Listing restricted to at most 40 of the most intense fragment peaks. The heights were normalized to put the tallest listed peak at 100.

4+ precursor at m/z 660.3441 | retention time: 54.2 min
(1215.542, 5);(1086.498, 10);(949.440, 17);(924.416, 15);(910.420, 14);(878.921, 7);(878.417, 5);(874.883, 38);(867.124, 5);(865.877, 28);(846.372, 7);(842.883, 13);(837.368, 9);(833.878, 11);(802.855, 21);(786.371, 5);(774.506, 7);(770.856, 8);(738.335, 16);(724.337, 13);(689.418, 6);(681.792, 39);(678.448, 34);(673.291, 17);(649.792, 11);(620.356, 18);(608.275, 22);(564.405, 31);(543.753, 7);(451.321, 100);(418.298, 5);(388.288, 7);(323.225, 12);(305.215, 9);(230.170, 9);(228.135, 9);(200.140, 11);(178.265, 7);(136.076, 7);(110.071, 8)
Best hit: TREGNDLYHEM(ox)IESGVINLK(tmtpro)
How sure: almost certain, 99%
Calculated mass: 2637.3393 Da | Error: +3.0 ppm | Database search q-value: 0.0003 | From protein: ATP synthase F(1) complex catalytic subunit beta, mitochondrial (Atp5f1b, P56480) | Protein's organism: Mus musculus | Measured neutral mass: 2637.347 Da
Interpreted peaks:
  110.071 imm. H
  136.076 imm. Y
  200.140 internal IN-CO
  228.135 internal IN
  305.215 cleaved tag
  451.321 y1
  543.753 b9^2+
  564.405 y2
  608.275 b10^2+
  673.291 b6
  678.448 y3
  681.792 b11^2+
  738.335 b12^2+
  774.506 y4-NH3
  786.371 b7
  802.855 b13^2+
  837.368 b14-H2O^2+
  846.372 b14^2+
  865.877 b15-H2O^2+
  874.883 b15^2+
  924.416 b16^2+
  949.440 b8
  1086.498 b9
  1215.542 b10

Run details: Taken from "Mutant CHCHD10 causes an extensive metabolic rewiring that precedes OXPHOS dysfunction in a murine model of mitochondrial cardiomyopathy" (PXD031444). Sample source (organism): Mus musculus. Recorded for this sample: material: heart. The enzyme used for digestion was trypsin. Instrument: Orbitrap Fusion Lumos, HCD.